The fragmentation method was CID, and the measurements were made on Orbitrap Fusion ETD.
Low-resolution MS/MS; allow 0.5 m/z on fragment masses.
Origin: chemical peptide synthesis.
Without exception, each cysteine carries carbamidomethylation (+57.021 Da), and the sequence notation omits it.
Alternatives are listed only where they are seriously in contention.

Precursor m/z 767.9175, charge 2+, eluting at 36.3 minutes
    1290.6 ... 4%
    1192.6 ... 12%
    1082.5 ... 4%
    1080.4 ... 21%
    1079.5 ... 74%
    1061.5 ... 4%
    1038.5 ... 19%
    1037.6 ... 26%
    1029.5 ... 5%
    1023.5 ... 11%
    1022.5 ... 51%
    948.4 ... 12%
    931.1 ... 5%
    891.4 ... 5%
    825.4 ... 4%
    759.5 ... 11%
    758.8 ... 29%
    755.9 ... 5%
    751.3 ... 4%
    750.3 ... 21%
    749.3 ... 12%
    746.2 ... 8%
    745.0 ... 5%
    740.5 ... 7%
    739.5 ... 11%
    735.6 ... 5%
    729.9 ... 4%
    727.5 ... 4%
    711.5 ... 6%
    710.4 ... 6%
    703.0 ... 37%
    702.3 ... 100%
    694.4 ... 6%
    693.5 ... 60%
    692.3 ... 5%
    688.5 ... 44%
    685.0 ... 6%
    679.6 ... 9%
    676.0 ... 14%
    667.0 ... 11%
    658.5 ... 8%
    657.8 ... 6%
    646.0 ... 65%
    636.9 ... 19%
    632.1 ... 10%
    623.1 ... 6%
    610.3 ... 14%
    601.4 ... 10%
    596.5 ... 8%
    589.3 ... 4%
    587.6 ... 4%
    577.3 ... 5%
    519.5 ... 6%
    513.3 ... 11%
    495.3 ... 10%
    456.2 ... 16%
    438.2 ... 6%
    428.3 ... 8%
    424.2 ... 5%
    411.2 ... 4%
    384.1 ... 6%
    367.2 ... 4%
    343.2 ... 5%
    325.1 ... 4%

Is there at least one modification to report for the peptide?
Nope.

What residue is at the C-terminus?
L/I, leucine or isoleucine.

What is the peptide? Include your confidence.
LASALGPSQEQHAIL [firm]

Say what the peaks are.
[(325.1, "b4-H2O"), (343.2, "b4"), (428.3, "a5"), (438.2, "b5-H2O"), (456.2, "b5"), (495.3, "b6-H2O"), (513.3, "b6"), (610.3, "b7"), (646.0, "b13^2+"), (667.0, "y13-H2O^2+"), (676.0, "y13^2+"), (692.3, "y6-H2O"), (702.3, "b14^2+ or y14-H2O^2+"), (710.4, "y6"), (711.5, "y14^2+"), (758.8, "p-H2O^2+"), (825.4, "b9"), (1022.5, "y9"), (1023.5, "y9 13C"), (1061.5, "y10-H2O"), (1079.5, "y10"), (1080.4, "y10 13C"), (1082.5, "b11"), (1192.6, "y11"), (1290.6, "b13")]

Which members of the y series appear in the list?
y6, y9, y10, y11, y13 and y14.

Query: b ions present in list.
b4, b5, b6, b7, b9, b11 and b13.

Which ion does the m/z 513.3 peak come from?
m/z 513.3 is b6: the first 6 residues (LASALG), charge 1+.